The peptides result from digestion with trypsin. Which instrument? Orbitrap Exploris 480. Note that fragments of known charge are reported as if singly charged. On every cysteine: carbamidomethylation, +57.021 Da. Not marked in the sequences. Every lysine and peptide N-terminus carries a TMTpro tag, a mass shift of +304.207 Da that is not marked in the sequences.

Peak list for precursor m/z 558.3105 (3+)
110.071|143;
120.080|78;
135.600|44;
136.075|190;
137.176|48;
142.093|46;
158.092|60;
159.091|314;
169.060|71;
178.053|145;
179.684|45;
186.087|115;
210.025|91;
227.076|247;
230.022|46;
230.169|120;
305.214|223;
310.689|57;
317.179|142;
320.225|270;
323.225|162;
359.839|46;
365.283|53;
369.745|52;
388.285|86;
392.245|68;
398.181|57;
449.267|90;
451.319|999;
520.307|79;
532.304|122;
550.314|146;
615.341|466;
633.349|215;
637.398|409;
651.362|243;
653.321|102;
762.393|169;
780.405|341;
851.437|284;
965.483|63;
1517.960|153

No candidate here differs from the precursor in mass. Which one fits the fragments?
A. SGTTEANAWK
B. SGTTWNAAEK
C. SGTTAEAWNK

Option: A; peptide: SGTTEANAWK.

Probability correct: 0.99
Assigned peaks: 158.092 [int. AN-CO], 159.091 [immonium W], 186.087 [int. AN], 305.214 [tag ion], 310.689 [y2-NH3^2], 392.245 [b1], 449.267 [b2], 451.319 [y1], 532.304 [b3-H2O], 550.314 [b3], 633.349 [b4-H2O], 637.398 [y2], 651.362 [b4], 762.393 [b5-H2O], 780.405 [b5], 851.437 [b6], 965.483 [b7]